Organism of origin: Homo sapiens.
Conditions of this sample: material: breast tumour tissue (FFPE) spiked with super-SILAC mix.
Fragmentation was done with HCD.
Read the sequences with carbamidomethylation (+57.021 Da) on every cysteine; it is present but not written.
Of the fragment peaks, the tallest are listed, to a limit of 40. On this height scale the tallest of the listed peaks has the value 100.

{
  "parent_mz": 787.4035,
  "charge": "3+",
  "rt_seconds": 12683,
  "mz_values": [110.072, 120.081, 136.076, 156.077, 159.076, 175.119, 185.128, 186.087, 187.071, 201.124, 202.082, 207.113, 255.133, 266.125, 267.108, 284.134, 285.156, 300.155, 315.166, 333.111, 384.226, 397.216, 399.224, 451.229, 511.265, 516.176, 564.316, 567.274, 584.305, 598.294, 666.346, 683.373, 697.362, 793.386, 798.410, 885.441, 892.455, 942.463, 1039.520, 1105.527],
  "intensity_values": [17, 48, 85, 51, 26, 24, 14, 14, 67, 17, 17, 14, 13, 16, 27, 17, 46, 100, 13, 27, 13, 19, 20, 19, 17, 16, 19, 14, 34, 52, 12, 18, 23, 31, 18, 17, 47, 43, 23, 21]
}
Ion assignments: 110.072 [Imm-H], 136.076 [Imm-Y], 156.077 [y1], 159.076 [a2], 185.128 [int. AL], 186.087 [int. NA], 187.071 [b2], 201.124 [int. SL], 202.082 [int. SN], 266.125 [y2-H2O], 267.108 [y2-NH3], 284.134 [y2], 285.156 [int. VNA], 300.155 [b3], 315.166 [int. SNL], 384.226 [int. VNAV], 397.216 [y3], 399.224 [b4], 511.265 [y4], 567.274 [b6-NH3], 584.305 [b6], 598.294 [y5], 666.346 [b7-NH3], 683.373 [b7], 697.362 [y6], 798.410 [y7], 885.441 [y8], 942.463 [y9], 1105.527 [y10]
Match: DALVNAVVDSLSAYGSTVSNLQH
Reliability: 99%
Alternatives: -
PTMs: none; Theoretical neutral mass: 2359.1656 Da; Mass error: +9.8 ppm; Share of listed intensity explained: 75%; Backbone bonds with an ion: 15 of 22; From protein: Protein transport protein Sec24B (SEC24B, O95487); Location: 1040-1062; Precursor neutral mass: 2359.189 Da; Stretches of unproven order: D1-A2, N5-A6, V8-A13